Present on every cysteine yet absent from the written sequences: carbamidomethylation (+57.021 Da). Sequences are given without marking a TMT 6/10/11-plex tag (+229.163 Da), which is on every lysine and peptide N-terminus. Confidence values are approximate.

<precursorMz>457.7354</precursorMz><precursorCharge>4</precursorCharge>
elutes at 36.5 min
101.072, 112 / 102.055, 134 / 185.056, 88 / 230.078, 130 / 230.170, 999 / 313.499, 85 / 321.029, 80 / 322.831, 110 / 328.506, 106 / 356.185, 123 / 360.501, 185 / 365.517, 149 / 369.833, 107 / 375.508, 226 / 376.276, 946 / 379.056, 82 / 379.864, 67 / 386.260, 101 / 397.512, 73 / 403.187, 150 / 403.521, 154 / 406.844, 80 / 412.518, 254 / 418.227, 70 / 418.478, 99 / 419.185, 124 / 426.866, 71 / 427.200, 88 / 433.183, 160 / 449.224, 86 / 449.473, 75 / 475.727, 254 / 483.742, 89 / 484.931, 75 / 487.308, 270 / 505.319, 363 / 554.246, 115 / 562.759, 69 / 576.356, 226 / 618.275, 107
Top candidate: unidentified

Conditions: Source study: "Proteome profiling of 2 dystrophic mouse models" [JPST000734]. Source organism: Mus musculus. Sample conditions: strain: C57BL/6 background; material: tibialis anterior muscle; health: mixed: healthy and Duchenne muscular dystrophy models; time: 80 weeks of age; multiplexed genotypes: wild type, mdx, mdx52 (3 mice each); fraction: IEF fraction 18. The digest was prepared with trypsin. Precursors were fragmented using HCD; instrument: Q Exactive.